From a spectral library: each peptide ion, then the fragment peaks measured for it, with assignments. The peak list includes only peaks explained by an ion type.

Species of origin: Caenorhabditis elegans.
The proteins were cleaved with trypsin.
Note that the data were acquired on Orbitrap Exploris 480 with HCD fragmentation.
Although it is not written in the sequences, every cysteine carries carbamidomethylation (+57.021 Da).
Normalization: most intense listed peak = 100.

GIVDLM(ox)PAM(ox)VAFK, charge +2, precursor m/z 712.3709
(120.081;18) "F immonium"
(129.102;26) "y1-H2O"
(143.117;42) "a2"
(147.113;18) "y1"
(171.112;42) "b2"
(187.109;8) "internal-VD-CO"
(215.102;9) "internal-VD"
(294.180;21) "y2"
(328.185;13) "internal-IVD"
(365.218;16) "y3"
(376.155;7) "internal-DLM(ox)"
(385.208;18) "b4"
(415.200;9) "internal-PAM(ox)V"
(470.294;7) "a5"
(486.234;15) "internal-PAM(ox)VA"
(498.294;13) "b5"
(680.369;11) "precursor-CH4SO++"
(715.411;45) "y7-CH4SO"
(779.409;100) "y7"
(862.451;18) "y8-CH4SO"
(926.445;31) "y8"
(1090.559;18) "y10-CH4SO"
(1154.547;13) "y10"
Estimated probability: 99%

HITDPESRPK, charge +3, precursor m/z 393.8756
(129.102;8) "y1-H2O"
(130.086;2) "y1-NH3"
(147.112;3) "y1"
(189.086;2) "internal-TD-CO"
(215.137;2) "internal-IT"
(217.081;2) "internal-TD"
(223.154;50) "a2"
(226.154;4) "y2-H2O"
(251.149;51) "b2"
(282.642;2) "b5++"
(299.668;1) "y5-H2O++"
(312.155;3) "internal-ITD-H2O"
(330.166;2) "internal-ITD"
(334.186;4) "b3-H2O"
(348.194;12) "y6-H2O++"
(352.197;9) "b3"
(355.169;1) "internal-ESR-H2O"
(357.199;81) "y6++"
(373.180;4) "internal-ESR"
(387.869;2) "precursor-H2O+++"
(400.265;4) "y3"
(414.709;2) "y7++"
(449.210;9) "b4-H2O"
(467.222;100) "b4"
(469.289;3) "y4-H2O"
(487.296;72) "y4"
(521.778;1) "y9++"
(564.275;10) "b5"
(598.327;21) "y5-H2O"
(616.337;45) "y5"
(693.314;2) "b6"
(695.379;1) "y6-H2O"
(713.388;15) "y6"
(828.418;2) "y7"
(929.475;2) "y8"
Estimated probability: 99%

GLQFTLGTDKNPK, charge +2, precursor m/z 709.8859
(120.081;6) "F immonium"
(129.101;33) "y1-H2O"
(143.117;58) "a2"
(147.112;8) "y1"
(171.112;45) "b2"
(226.154;8) "y2-H2O"
(242.149;8) "internal-LQ"
(244.164;41) "y2"
(248.139;10) "internal-QF-CO"
(276.133;10) "internal-QF"
(299.170;58) "b3"
(358.208;10) "y3"
(377.182;6) "internal-QFT"
(446.235;15) "b4"
(478.260;10) "y9-H2O++"
(486.302;30) "y4"
(519.290;11) "a5"
(529.274;11) "b5-H2O"
(530.260;9) "b5-NH3"
(547.288;12) "b5"
(551.801;7) "y10-H2O++"
(560.799;18) "y10++"
(601.329;9) "y5"
(615.827;22) "y11-H2O++"
(616.318;47) "y11-NH3++"
(624.831;36) "y11++"
(642.360;11) "b6-H2O"
(660.372;8) "b6"
(700.873;13) "precursor-H2O++"
(701.373;21) "precursor-NH3++"
(759.395;100) "y7"
(872.477;57) "y8"
(973.528;86) "y9"
(1120.591;74) "y10"
(1175.608;9) "b11"
Estimated probability: 99%

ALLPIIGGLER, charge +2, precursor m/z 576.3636
(157.132;27) "a2"
(175.118;6) "y1"
(183.148;32) "internal-LP-CO"
(185.127;51) "b2"
(211.143;23) "internal-LP"
(298.212;6) "b3"
(324.228;7) "internal-LLP"
(395.260;4) "b4"
(427.756;42) "y8++"
(474.266;5) "y4"
(484.300;9) "y9++"
(531.284;31) "y5"
(644.369;41) "y6"
(757.456;16) "y7"
(854.503;100) "y8"
(967.582;9) "y9"
Estimated probability: 99%